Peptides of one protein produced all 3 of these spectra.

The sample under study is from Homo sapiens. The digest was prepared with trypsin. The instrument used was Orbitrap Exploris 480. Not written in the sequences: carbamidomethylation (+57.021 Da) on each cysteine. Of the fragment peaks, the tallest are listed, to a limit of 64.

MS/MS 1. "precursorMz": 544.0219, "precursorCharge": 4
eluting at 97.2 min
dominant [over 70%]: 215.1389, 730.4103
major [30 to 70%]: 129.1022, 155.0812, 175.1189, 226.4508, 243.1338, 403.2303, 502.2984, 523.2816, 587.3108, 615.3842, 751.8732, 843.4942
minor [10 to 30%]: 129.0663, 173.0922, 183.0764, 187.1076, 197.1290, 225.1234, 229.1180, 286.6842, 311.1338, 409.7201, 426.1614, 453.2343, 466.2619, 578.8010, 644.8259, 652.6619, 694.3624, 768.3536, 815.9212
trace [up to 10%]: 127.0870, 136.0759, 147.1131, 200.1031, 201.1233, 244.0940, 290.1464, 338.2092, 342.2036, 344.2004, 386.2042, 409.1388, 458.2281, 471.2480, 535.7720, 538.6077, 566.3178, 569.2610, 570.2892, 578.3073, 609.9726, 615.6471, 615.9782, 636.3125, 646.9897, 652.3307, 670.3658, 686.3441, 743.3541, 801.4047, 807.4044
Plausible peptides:
  EAQDVKDVDQNLMDRLQR (0.99)
Ion assignments:
a2 173.0922
y1 175.1189
b2-18 183.0764
y4^2 286.6842
b3-18 311.1338
y5^2 344.2004
y6^2 409.7201
b4-18 426.1614
internal DVKD 458.2281
y7^2 466.2619
y8^2 523.2816
y9-18^2 578.3073
y9-17^2 578.8010
y9^2 587.3108
y15^3 615.6471
y15^3 M+1 615.9782
y10-17^2 636.3125
y10^2 644.8259
y5-17 670.3658
y11^2 694.3624
y12-17^2 743.3541
y12^2 751.8732
b7-18 768.3536
y6-17 801.4047
y13-17^2 807.4044
y13^2 815.9212
Likely interfering peptide: EIIDLVLDR, 2+, precursor 543.31. Ions: b2 243.1338, y2 290.1464, y3 403.2303, b4 471.2480, y4 502.2984, y5 615.3842, y6 730.4103, y7 843.4942

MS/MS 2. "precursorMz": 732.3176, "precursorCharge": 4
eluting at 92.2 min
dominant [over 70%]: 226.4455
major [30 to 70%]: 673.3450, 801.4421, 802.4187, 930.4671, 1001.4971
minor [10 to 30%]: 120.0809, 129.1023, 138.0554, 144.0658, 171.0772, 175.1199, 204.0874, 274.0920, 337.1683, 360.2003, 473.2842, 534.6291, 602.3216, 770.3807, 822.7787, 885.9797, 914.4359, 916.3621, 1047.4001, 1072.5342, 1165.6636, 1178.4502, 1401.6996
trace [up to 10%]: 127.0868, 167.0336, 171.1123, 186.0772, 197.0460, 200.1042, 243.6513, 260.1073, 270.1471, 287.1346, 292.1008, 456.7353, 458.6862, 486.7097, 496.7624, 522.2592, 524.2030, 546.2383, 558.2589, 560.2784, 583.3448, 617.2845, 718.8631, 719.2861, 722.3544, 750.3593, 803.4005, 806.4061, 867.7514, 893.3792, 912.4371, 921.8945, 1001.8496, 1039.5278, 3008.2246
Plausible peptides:
  KQDDADQDMMMAGMASQAAQEAEINAR (0.99)
Ion assignments:
b2-18^2 120.0809
y1 175.1199
internal MAG 260.1073
internal ASQ 287.1346
y3 360.2003
y8-18^2 456.7353
b8^2 458.6862
y4 473.2842
b9^2 524.2030
b5 558.2589
y5 602.3216
b13^2 719.2861
y7 802.4187
y8-18 912.4371
b8 916.3621
y8 930.4671
y9 1001.4971
b9 1047.4001
y10 1072.5342
b10 1178.4502

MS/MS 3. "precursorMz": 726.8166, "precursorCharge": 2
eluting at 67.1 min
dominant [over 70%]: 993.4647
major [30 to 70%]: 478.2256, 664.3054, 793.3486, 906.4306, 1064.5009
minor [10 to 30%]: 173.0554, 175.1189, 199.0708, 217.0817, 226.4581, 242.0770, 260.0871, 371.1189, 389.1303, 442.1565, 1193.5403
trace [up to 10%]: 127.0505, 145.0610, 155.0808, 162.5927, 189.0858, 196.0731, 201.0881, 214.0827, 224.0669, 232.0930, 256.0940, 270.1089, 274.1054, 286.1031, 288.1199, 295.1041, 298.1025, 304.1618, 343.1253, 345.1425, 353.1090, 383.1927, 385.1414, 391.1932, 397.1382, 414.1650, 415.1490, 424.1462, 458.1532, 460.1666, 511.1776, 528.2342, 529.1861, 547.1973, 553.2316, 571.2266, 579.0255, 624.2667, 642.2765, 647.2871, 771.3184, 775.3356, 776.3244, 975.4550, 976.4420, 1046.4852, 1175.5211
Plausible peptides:
  DGSEASLEWSSER (0.99)
Ion assignments:
a2 145.0610
b2 173.0554
y1 175.1189
internal SE-28 189.0858
internal SE-18 199.0708
internal EA 201.0881
internal SE 217.0817
a3 232.0930
b3-18 242.0770
internal GSE-18 256.0940
b3 260.0871
internal SEA-18 270.1089
internal GSE 274.1054
internal SEA 288.1199
y2 304.1618
internal GSEA 345.1425
b4-18 371.1189
b4 389.1303
y3 391.1932
b5-18 442.1565
b5 460.1666
y4 478.2256
b6-18 529.1861
b6 547.1973
b7-18 642.2765
y5 664.3054
b8-18 771.3184
y6-18 775.3356
y6-17 776.3244
y6 793.3486
y7 906.4306
y8-18 975.4550
y8-17 976.4420
y8 993.4647
y9-18 1046.4852
y9 1064.5009
y10 1193.5403

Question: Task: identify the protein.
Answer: Laminin subunit gamma-1 (LAMC1, P11047).